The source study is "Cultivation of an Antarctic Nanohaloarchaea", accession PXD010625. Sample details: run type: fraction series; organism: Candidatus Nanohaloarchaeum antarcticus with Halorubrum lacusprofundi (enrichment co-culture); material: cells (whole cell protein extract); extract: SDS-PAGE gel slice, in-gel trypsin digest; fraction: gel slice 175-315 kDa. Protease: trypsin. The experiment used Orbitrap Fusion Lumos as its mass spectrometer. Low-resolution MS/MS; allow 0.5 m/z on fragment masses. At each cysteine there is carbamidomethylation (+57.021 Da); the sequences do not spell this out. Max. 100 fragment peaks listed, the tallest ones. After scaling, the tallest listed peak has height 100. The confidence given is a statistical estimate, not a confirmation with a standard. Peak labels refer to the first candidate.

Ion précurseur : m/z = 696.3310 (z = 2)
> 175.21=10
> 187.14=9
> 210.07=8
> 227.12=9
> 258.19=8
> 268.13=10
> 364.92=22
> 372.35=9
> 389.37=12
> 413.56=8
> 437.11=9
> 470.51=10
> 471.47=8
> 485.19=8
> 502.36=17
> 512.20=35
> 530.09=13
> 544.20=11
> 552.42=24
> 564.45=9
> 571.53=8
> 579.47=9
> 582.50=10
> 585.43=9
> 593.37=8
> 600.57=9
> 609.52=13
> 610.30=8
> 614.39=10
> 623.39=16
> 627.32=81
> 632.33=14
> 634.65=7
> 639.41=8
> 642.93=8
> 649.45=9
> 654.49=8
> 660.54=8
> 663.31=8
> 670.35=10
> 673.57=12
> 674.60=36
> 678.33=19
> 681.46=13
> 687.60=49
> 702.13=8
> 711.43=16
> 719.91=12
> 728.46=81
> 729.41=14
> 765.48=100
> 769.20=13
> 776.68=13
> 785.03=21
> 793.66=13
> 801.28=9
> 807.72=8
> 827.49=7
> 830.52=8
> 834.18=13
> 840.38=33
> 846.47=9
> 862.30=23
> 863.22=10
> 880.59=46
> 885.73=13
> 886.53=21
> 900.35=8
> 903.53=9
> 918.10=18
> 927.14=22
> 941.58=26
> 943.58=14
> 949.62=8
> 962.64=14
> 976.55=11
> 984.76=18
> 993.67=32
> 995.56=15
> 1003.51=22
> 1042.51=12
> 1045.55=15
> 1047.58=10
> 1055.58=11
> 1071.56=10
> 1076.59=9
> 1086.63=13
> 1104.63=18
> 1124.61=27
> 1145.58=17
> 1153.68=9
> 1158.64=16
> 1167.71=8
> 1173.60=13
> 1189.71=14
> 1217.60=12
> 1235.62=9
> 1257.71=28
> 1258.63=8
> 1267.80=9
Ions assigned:
- 175.21: y1+
- 389.37: y3+
- 552.42: y4+
- 623.39: y5+
- 765.48: y7+
- 880.59: y8+
- 995.56: y9+
- 1124.61: y10+
- 268.13: b2+
- 512.20: b4+
- 627.32: b5+
- 840.38: b8+
- 1003.51: b9+
- 1104.63: b10+
- 1217.60: b11+
- 372.35: y3-NH3+
- 1086.63: b10-H2O+
- 687.60: precursor-H2O++
Interpretation: (-17.03)-QREDDAAAYTLR (99%)
PTMs: cyclisation to pyroglutamate on the N-terminus
Elemental formula: C58H90N18O22
Calculated mass: 1390.6477 Da
Intensity explained: 33%
Measured neutral mass: 1390.647 Da
Order not fixed by the main ion series: Q1-R2